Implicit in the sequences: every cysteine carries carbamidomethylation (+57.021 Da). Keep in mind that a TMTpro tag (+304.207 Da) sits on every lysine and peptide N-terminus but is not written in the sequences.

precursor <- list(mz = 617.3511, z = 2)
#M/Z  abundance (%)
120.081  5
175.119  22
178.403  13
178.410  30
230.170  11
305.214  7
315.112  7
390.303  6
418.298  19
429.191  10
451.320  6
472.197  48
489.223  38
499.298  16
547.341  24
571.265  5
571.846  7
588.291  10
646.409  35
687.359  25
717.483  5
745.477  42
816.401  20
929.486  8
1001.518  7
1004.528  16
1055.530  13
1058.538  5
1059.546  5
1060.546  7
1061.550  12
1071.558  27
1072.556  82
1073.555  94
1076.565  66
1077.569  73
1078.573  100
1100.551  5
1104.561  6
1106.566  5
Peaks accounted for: 175.119 (y1); 489.223 (y4); 588.291 (y5); 687.359 (y6); 816.401 (y7); 418.298 (b1); 547.341 (b2); 646.409 (b3); 745.477 (b4); 472.197 (y4-NH3); 571.265 (y5-NH3); 390.303 (a1); 717.483 (a4); 315.112 (internal PGC); 305.214 (intact tag)
Proposed sequence: LEVVPGCR (almost certain, 99%)
Calculated mass: 1232.6872 Da
Precursor error: +0.4 ppm
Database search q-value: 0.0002
Organism: Homo sapiens
Neutral mass: 1232.688 Da
Residues the ladder does not order: P5-C7

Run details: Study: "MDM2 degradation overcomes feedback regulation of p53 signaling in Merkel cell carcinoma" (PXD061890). The origin of the sample is Homo sapiens. Proteins were proteolysed with trypsin. Instrument: Orbitrap Fusion Lumos (fragmentation by HCD).